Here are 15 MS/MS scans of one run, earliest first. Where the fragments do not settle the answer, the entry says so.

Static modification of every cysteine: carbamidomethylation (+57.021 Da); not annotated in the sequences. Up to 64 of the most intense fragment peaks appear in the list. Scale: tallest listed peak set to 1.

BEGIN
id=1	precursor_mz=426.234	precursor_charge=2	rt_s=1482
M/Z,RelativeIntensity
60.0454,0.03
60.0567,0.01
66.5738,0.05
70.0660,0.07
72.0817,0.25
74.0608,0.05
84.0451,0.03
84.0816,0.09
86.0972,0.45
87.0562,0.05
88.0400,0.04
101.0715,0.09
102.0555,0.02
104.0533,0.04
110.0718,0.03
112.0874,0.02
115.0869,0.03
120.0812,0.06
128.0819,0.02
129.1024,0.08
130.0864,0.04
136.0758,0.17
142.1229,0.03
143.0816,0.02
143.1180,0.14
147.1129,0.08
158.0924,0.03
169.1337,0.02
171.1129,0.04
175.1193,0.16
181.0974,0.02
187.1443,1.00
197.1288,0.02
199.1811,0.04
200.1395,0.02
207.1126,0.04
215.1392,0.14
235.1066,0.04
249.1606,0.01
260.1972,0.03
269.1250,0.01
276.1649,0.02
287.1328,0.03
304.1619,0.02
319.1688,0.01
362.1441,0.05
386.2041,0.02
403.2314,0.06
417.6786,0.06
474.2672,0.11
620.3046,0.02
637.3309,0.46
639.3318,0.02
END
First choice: TIYAVER
Match confidence: very likely, 90%
Not ruled out: none close
Mods: none; Formula: C38H62N10O12; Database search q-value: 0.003; Species: Paracoccus denitrificans; Precursor neutral mass: 850.453 Da
What each peak is: {"72.0817": "immonium V", "74.0608": "a1", "84.0451": "immonium E-H2O", "86.0972": "immonium L/I", "102.0555": "immonium E", "112.0874": "immonium R-NH3", "136.0758": "immonium Y", "143.1180": "internal-AV-CO", "158.0924": "y1-NH3", "171.1129": "internal-AV", "175.1193": "y1", "187.1443": "a2", "197.1288": "b2-H2O", "207.1126": "internal-YA-CO", "215.1392": "b2", "235.1066": "internal-YA", "287.1328": "y2-NH3", "304.1619": "y2", "319.1688": "y5^2", "386.2041": "y3-NH3", "403.2314": "y3", "474.2672": "y4", "620.3046": "y5-NH3", "637.3309": "y5"}

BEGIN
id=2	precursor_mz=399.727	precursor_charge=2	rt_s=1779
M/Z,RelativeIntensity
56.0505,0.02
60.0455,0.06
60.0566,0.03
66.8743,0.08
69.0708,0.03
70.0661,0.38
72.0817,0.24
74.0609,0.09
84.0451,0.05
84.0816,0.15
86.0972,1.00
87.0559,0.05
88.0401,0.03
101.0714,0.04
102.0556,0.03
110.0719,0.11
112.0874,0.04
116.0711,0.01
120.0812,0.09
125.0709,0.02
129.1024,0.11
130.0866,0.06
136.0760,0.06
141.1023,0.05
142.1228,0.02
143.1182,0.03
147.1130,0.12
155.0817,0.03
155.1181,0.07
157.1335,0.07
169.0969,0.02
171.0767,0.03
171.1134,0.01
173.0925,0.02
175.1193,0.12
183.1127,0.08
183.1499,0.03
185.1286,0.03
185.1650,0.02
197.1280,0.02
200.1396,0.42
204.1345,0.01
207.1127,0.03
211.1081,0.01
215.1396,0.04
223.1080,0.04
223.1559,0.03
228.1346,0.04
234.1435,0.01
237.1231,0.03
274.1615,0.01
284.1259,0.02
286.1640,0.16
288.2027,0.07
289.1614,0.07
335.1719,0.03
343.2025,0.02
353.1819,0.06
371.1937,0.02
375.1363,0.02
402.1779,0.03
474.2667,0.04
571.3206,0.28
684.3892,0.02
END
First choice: no confident match
Precursor neutral mass: 797.439 Da

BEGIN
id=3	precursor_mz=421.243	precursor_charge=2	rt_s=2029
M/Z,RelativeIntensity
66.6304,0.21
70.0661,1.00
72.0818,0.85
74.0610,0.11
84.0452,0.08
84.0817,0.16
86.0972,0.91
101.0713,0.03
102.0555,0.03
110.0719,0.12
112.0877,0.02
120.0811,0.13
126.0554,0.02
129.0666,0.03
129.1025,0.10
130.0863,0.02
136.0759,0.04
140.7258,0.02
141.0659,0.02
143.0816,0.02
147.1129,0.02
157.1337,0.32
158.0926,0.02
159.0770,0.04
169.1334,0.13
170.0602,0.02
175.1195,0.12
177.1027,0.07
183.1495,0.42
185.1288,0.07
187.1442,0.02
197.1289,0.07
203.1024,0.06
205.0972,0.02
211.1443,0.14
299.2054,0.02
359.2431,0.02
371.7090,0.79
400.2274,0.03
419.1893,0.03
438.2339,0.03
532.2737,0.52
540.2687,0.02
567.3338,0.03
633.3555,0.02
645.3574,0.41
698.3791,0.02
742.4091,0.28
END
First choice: VPILRED
Match confidence: toss-up, 45%
Not ruled out: none close
Precursor neutral mass: 840.471 Da
What each peak is: {"70.0661": "immonium P", "72.0818": "immonium V", "84.0452": "immonium E-H2O", "86.0972": "immonium L/I", "102.0555": "immonium E", "112.0877": "immonium R-NH3", "169.1334": "a2", "183.1495": "internal-PI-CO", "197.1289": "b2", "211.1443": "internal-PI", "371.7090": "y6^2", "419.1893": "y3", "532.2737": "y4", "645.3574": "y5", "742.4091": "y6"}

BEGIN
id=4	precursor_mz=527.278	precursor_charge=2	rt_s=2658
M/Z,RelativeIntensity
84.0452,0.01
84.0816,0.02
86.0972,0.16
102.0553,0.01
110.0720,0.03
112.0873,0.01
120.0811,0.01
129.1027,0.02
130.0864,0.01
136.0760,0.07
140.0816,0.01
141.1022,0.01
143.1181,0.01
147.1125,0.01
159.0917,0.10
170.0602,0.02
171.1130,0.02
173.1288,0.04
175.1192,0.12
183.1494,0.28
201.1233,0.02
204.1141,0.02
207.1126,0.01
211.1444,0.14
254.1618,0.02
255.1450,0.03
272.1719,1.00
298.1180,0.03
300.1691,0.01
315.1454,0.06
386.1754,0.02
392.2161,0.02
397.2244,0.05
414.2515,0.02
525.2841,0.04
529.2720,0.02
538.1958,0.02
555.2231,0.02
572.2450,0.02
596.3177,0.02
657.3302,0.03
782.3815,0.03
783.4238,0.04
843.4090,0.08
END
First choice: PIWQAADPR
Match confidence: very likely, 85%
Not ruled out: none close
Mods: none; Formula: C48H72N14O13; Precursor neutral mass: 1052.541 Da
What each peak is: {"84.0452": "immonium Q-NH3", "86.0972": "immonium L/I", "112.0873": "immonium R-NH3", "159.0917": "immonium W", "175.1192": "y1", "183.1494": "a2", "211.1444": "b2", "254.1618": "y2-H2O", "255.1450": "y2-NH3", "272.1719": "y2", "300.1691": "internal-IW", "315.1454": "internal-WQ", "397.2244": "b3", "525.2841": "b4", "529.2720": "y5", "596.3177": "b5", "657.3302": "y6", "782.3815": "b7", "843.4090": "y7"}

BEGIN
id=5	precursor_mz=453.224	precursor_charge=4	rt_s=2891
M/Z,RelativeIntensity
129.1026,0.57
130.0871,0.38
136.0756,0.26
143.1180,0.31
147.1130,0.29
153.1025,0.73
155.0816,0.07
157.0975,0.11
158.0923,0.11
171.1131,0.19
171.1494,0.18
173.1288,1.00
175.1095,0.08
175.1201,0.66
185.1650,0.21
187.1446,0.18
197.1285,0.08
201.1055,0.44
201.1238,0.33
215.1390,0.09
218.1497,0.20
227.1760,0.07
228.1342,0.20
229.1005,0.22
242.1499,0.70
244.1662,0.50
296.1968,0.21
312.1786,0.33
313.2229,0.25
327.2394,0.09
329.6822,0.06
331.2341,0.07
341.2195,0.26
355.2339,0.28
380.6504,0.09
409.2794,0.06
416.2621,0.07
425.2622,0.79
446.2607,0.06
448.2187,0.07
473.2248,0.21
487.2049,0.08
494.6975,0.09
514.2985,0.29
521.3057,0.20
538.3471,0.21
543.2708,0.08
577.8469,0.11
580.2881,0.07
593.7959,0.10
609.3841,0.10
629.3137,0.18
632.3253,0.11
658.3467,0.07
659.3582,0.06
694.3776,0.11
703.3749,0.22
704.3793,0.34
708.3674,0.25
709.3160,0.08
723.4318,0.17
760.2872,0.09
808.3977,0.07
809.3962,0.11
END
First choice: PMPM[+15.9949]RDDEVNAILHR
Match confidence: very likely, 90%
Not ruled out: none close
Mods: oxidation on M4; Formula: C75H124N24O24S2; Precursor neutral mass: 1808.867 Da
What each peak is: {"158.0923": "y1-NH3", "175.1201": "y1", "201.1055": "a2", "229.1005": "b2", "312.1786": "y2", "425.2622": "y3", "494.6975": "b8^2", "538.3471": "y4", "609.3841": "y5", "723.4318": "y6"}

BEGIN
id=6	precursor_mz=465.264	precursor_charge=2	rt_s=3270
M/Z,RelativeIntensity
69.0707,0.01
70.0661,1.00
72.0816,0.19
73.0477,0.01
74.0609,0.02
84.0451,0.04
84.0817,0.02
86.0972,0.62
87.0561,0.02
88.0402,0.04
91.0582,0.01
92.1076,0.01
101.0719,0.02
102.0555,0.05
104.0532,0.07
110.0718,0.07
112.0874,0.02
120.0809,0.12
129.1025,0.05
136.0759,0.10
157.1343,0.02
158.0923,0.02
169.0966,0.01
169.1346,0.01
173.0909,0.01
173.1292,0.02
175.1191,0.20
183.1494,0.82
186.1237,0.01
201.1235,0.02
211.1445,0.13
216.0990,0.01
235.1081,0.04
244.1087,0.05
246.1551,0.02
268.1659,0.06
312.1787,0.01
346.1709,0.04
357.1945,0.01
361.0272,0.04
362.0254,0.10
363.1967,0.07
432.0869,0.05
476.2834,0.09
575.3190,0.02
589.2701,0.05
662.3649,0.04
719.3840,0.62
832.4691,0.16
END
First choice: PIGWISTR
Match confidence: very likely, 90%
Not ruled out: none close
Mods: none; Formula: C43H68N12O11; Precursor neutral mass: 928.513 Da
What each peak is: {"70.0661": "immonium P", "74.0609": "immonium T", "86.0972": "immonium L/I", "112.0874": "immonium R-NH3", "158.0923": "y1-NH3", "173.1292": "internal-IS-CO", "175.1191": "y1", "183.1494": "a2", "201.1235": "internal-IS", "211.1445": "b2", "244.1087": "internal-GW", "268.1659": "b3", "346.1709": "y3-NH3", "357.1945": "internal-IGW", "363.1967": "y3", "476.2834": "y4", "662.3649": "y5", "719.3840": "y6", "832.4691": "y7"}

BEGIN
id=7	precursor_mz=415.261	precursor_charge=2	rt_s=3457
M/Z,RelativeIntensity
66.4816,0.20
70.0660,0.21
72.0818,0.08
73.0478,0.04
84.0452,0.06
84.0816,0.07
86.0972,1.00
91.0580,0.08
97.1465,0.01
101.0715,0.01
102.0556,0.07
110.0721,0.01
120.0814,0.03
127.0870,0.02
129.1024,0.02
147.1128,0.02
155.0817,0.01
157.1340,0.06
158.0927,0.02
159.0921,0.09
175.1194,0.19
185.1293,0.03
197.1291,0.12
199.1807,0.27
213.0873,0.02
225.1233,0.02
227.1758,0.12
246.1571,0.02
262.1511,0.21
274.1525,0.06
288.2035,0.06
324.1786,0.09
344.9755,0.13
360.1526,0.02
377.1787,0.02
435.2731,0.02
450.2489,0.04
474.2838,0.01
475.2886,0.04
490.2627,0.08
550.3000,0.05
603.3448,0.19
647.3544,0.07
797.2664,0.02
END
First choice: LLLIDSR
Match confidence: very likely, 85%
Not ruled out: none close
Mods: none; Formula: C37H68N10O11; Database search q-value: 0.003; Species: Paracoccus denitrificans; Precursor neutral mass: 828.507 Da
What each peak is: {"86.0972": "immonium L/I", "158.0927": "y1-NH3", "175.1194": "y1", "199.1807": "a2", "227.1758": "b2", "262.1511": "y2", "360.1526": "y3-NH3", "377.1787": "y3", "490.2627": "y4", "603.3448": "y5"}

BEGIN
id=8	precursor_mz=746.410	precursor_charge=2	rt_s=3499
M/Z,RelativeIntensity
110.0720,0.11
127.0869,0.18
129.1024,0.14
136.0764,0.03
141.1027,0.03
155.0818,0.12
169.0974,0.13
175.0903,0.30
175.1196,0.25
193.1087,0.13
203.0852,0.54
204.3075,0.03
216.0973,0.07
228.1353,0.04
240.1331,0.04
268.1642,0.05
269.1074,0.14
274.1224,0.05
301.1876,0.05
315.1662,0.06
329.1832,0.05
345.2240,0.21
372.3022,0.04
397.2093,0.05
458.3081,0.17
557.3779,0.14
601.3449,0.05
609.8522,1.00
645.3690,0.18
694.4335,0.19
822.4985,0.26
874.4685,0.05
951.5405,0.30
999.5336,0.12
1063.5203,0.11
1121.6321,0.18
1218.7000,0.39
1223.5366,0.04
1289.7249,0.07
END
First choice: AMAPGLEQHVIGIR
Match confidence: very likely, 90%
Not ruled out: none close
Mods: none; Formula: C65H110N20O18S; Precursor neutral mass: 1490.805 Da
What each peak is: {"110.0720": "immonium H", "127.0869": "internal-PG-CO", "141.1027": "internal-AP-CO", "155.0818": "internal-PG", "169.0974": "internal-AP", "175.0903": "a2", "175.1196": "y1", "203.0852": "b2", "268.1642": "internal-PGL", "274.1224": "b3", "345.2240": "y3", "397.2093": "internal-PGLE", "458.3081": "y4", "557.3779": "y5", "601.3449": "y11-NH3^2", "609.8522": "y11^2", "645.3690": "y12^2", "694.4335": "y6", "822.4985": "y7", "951.5405": "y8", "1121.6321": "y10", "1218.7000": "y11", "1289.7249": "y12"}

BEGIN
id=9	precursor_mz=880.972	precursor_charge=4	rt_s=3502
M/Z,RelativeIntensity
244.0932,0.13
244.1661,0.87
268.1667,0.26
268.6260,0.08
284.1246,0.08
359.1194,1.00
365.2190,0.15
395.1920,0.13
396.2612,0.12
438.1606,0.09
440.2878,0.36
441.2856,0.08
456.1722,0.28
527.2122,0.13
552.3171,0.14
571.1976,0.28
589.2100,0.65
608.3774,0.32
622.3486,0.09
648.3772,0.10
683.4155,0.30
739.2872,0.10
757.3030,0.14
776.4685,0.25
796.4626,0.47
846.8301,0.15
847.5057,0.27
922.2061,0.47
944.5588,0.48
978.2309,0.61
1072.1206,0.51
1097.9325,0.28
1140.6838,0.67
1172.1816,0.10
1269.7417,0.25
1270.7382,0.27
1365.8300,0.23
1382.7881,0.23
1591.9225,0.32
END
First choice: TEDGADPAPEPVAKPAVAAAAPEPKPVPAPAPAPVPK
Match confidence: very likely, 90%
Not ruled out: none close
Mods: none; Formula: C160H254N40O49; Precursor neutral mass: 3519.859 Da
What each peak is: {"244.0932": "internal-DGA", "244.1661": "y2", "268.1667": "internal-PVA", "284.1246": "internal-ADP", "359.1194": "internal-DGAD", "365.2190": "internal-PVPA", "395.1920": "internal-PAPE", "396.2612": "internal-PVAK", "440.2878": "y4", "456.1722": "b5-H2O", "571.1976": "b6-H2O", "589.2100": "b6", "608.3774": "y6", "648.3772": "internal-PEPKPV", "683.4155": "y14^2", "739.2872": "b8-H2O", "757.3030": "b8", "776.4685": "y8", "796.4626": "y16^2", "846.8301": "y27^3", "847.5057": "y9", "922.2061": "y29^3", "944.5588": "y10", "978.2309": "y31^3", "1072.1206": "y23^2", "1140.6838": "y12", "1269.7417": "y27^2", "1365.8300": "y14", "1382.7881": "y29^2", "1591.9225": "y16"}

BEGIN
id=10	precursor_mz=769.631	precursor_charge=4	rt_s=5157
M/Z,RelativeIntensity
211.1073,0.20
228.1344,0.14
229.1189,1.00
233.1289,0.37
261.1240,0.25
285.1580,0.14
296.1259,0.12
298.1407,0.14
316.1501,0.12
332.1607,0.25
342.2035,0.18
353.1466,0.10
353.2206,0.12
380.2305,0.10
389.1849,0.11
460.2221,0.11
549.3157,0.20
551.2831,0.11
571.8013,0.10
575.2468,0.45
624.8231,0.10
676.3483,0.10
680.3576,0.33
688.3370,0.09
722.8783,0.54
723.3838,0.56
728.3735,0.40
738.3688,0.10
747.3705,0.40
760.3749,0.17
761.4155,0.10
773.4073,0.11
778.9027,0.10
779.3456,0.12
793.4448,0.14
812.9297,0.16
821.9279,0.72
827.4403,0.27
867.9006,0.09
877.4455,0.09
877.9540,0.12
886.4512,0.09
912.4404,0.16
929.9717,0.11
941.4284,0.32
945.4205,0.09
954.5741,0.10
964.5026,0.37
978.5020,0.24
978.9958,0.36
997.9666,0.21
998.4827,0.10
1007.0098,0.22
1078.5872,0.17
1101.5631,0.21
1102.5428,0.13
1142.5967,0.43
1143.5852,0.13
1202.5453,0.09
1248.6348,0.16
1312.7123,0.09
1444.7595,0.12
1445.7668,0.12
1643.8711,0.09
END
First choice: EVIPYAGADFGPSEPTPVFHHVGVYAYR
Match confidence: very likely, 90%
Not ruled out: none close
Mods: none; Formula: C145H203N35O40; Precursor neutral mass: 3074.495 Da
What each peak is: {"211.1073": "b2-H2O", "229.1189": "b2", "233.1289": "internal-PY-CO", "261.1240": "internal-PY", "332.1607": "internal-PYA", "342.2035": "b3", "389.1849": "internal-PYAG", "460.2221": "internal-PYAGA", "551.2831": "y9^2", "575.2468": "internal-PYAGAD", "624.8231": "y10^2", "722.8783": "y12^2", "723.3838": "y12^2 M+1", "728.3735": "y6", "773.4073": "y13^2", "812.9297": "y14-H2O^2", "821.9279": "y14^2", "827.4403": "y7", "877.4455": "y15-H2O^2", "877.9540": "y15-H2O^2 M+1", "886.4512": "y15^2", "929.9717": "y16^2", "964.5026": "y8", "978.5020": "y17^2", "978.9958": "y17^2 M+1", "998.4827": "y18-NH3^2", "1007.0098": "y18^2", "1101.5631": "y9", "1248.6348": "y10", "1444.7595": "y12", "1445.7668": "y12 M+1"}

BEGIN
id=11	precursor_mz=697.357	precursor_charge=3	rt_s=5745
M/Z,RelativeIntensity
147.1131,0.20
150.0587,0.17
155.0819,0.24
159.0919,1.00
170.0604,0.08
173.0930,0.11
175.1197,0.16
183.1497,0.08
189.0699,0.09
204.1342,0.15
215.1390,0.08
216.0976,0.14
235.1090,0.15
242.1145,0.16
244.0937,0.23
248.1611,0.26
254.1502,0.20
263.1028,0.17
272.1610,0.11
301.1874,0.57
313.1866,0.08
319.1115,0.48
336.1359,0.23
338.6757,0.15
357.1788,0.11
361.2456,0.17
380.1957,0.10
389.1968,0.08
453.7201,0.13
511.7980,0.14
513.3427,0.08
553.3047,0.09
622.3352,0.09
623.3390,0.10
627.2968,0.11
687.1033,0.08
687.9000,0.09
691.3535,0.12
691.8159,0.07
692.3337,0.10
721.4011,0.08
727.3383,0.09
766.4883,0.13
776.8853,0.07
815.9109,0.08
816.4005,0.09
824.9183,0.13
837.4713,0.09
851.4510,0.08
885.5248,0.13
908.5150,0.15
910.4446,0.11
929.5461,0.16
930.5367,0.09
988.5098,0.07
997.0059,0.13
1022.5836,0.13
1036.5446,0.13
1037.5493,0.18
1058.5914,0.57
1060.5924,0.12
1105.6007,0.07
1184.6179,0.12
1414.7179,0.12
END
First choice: PGSVTPHTEFEAEAYILTK
Match confidence: very likely, 90%
Not ruled out: none close
Mods: none; Formula: C95H144N22O31; Precursor neutral mass: 2089.049 Da
What each peak is: {"147.1131": "y1", "155.0819": "b2", "242.1145": "b3", "248.1611": "y2", "338.6757": "b7^2", "361.2456": "y3", "380.1957": "b8-H2O^2", "389.1968": "b8^2", "453.7201": "b9^2", "627.2968": "b12^2", "691.3535": "p-H2O^3", "691.8159": "b13^2", "727.3383": "b14^2", "815.9109": "y14-H2O^2", "816.4005": "y14-NH3^2", "824.9183": "y14^2", "837.4713": "y7", "908.5150": "y8", "997.0059": "y18^2", "1037.5493": "y9", "1184.6179": "y10", "1414.7179": "y12"}

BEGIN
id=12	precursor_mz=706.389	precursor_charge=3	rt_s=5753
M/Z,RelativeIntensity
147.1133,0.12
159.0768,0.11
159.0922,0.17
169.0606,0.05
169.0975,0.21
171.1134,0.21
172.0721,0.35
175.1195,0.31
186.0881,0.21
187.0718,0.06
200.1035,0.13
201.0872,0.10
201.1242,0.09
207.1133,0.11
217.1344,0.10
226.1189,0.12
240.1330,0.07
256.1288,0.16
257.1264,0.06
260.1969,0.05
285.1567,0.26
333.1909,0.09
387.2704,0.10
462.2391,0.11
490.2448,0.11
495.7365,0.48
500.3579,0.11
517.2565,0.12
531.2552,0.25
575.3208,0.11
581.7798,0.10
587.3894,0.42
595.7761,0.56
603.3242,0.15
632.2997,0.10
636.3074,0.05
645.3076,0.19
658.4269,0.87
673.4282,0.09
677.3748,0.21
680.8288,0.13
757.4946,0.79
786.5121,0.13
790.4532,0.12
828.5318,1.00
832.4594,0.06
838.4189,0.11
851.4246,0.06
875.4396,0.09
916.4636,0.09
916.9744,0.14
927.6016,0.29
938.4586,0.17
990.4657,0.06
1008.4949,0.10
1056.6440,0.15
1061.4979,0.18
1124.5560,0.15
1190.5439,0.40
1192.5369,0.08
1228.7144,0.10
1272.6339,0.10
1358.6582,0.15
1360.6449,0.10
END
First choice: PASPHLSGQDAEVAVASLLVR
Match confidence: very likely, 90%
Not ruled out: none close
Mods: none; Formula: C92H153N27O30; Precursor neutral mass: 2116.145 Da
What each peak is: {"159.0768": "internal-AS", "169.0975": "b2", "171.1134": "internal-VA", "175.1195": "y1", "186.0881": "internal-GQ", "187.0718": "internal-DA", "201.0872": "internal-AE", "201.1242": "internal-LS", "256.1288": "b3", "387.2704": "y3", "490.2448": "b5", "495.7365": "b10^2", "500.3579": "y4", "531.2552": "b11^2", "587.3894": "y5", "595.7761": "b12^2", "603.3242": "b6", "636.3074": "b13-H2O^2", "645.3076": "b13^2", "658.4269": "y6", "677.3748": "y13-NH3^2", "680.8288": "b14^2", "757.4946": "y7", "828.5318": "y8", "875.4396": "b9", "927.6016": "y9", "990.4657": "b10", "1056.6440": "y10", "1061.4979": "b11", "1190.5439": "b12", "1360.6449": "b14"}
Likely also present: NGIGVFGLSFYENNTDKLK [z=3] - y1 147.1133, b2 172.0721, y2 260.1969, b3 285.1567, y7 832.4594, y9 1124.5560, y11 1358.6582

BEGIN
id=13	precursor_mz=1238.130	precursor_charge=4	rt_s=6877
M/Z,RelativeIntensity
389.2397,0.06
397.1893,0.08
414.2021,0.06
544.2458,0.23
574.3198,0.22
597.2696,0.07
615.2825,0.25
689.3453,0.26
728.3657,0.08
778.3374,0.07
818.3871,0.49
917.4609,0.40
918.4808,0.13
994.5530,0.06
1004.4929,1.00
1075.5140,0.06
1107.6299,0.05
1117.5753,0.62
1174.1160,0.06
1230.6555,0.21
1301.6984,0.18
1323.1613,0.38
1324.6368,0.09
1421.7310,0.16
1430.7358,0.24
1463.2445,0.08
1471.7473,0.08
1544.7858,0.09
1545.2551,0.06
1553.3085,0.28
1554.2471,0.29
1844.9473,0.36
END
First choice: no reliable match
Precursor neutral mass: 4948.491 Da

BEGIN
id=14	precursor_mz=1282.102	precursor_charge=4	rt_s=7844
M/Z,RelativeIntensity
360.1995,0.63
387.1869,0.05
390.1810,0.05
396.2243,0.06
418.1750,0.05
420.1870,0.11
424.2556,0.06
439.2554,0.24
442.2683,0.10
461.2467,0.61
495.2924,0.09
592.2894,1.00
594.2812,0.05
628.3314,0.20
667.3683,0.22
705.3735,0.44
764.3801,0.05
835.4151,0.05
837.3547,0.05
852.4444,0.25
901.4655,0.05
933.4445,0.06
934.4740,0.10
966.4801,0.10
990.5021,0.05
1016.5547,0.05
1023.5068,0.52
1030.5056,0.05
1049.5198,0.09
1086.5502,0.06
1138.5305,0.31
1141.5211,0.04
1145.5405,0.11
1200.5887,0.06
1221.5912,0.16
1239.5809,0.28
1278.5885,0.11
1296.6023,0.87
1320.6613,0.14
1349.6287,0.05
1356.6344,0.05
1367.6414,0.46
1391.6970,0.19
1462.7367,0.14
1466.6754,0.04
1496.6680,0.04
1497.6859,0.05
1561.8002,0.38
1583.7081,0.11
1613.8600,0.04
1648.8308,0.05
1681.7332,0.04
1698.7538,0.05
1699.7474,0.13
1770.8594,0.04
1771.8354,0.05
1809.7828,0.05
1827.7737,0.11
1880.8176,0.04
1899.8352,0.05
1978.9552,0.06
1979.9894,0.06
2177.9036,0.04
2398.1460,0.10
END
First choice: unidentified
Precursor neutral mass: 5124.379 Da

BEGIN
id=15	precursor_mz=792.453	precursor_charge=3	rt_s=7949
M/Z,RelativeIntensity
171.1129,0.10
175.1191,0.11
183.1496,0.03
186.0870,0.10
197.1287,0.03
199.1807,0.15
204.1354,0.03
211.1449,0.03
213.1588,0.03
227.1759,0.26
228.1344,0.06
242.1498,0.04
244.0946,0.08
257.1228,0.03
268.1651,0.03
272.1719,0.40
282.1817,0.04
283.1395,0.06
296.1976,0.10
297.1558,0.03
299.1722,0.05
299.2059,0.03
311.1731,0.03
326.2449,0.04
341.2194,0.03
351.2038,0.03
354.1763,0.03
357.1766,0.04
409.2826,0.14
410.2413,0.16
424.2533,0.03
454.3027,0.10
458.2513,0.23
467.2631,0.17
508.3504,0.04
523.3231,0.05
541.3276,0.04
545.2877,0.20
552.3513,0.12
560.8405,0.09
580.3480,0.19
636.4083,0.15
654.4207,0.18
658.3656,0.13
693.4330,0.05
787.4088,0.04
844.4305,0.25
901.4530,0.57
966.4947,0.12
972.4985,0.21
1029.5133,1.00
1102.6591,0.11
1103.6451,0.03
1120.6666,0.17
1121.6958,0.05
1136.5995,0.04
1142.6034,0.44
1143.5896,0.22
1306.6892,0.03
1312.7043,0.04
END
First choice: LLVQSIPLAQGIIGAGGEISWPR
Match confidence: very likely, 90%
Not ruled out: none close
Mods: none; Formula: C109H179N29O30; Precursor neutral mass: 2374.337 Da
What each peak is: {"171.1129": "internal-GI", "175.1191": "y1", "183.1496": "internal-IP-CO", "186.0870": "internal-QG", "199.1807": "a2", "211.1449": "internal-IP", "213.1588": "internal-LV", "227.1759": "b2", "228.1344": "internal-VQ", "242.1498": "internal-IGA", "244.0946": "internal-GGE", "257.1228": "internal-AQG", "272.1719": "y2", "282.1817": "internal-PLA", "299.1722": "internal-QGI", "326.2449": "b3", "341.2194": "internal-LVQ", "357.1766": "internal-GGEI", "410.2413": "internal-PLAQ", "454.3027": "b4", "458.2513": "y3", "467.2631": "internal-PLAQG", "523.3231": "b5-H2O", "541.3276": "b5", "545.2877": "y4", "580.3480": "internal-PLAQGI", "636.4083": "b6-H2O", "654.4207": "b6", "658.3656": "y5", "787.4088": "y6", "844.4305": "y7", "901.4530": "y8", "972.4985": "y9", "1029.5133": "y10", "1102.6591": "b11-H2O", "1103.6451": "b11-NH3", "1120.6666": "b11", "1142.6034": "y11", "1312.7043": "y13"}

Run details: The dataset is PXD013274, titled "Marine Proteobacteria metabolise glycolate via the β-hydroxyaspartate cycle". The sample was obtained from Paracoccus denitrificans PD1222. Mid-exponential cells in minimal medium with succinate or glycolate; SDS lysis with heat and sonication, TCEP reduction, iodoacetamide alkylation, SP3 cleanup, trypsin digestion, C18 desalting; LC-MS/MS on Q Exactive. Recorded for this sample: strain: PD1222; material: cells; time: mid-exponential phase; extract: SDS lysate, tryptic peptides (SP3). The proteins were cleaved with trypsin. Acquisition was done on Q Exactive.